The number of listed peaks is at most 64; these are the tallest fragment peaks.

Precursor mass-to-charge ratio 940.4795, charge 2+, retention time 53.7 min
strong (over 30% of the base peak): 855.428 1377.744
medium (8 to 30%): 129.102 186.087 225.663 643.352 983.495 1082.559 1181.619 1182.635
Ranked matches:
1. GQESTPVVVQPDGSNLPR | highly likely, 90%
Molecular formula: C79H130N24O29 | Monoisotopic mass: 1878.9436 Da | Precursor mass error: +0.5 ppm | Matched intensity: 84% | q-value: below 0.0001 | From protein: Vacuolar protein sorting-associated protein 62 (LOC101265960, A0A3Q7EIY1) | Location: 278-295 | Taxon: Solanum lycopersicum | Precursor neutral mass: 1878.944 Da | Residues the ladder does not order: G1-Q2, E3-T5, P6-V7, P11-D12, G13-R18
Fragment ions: 1377.744 = y13 | 855.428 = y8 | 1082.559 = y10 | 643.352 = y6 | 983.495 = y9 | 186.087 = b2 | 1181.619 = y11

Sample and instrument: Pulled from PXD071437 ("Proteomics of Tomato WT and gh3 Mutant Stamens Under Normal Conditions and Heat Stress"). The sample was taken from Solanum lycopersicum. Experimental condition: strain: Micro-Tom; material: stamens from 10 mm floral buds. Peptides were generated by digestion with trypsin. Mass spectrometer used: Q Exactive.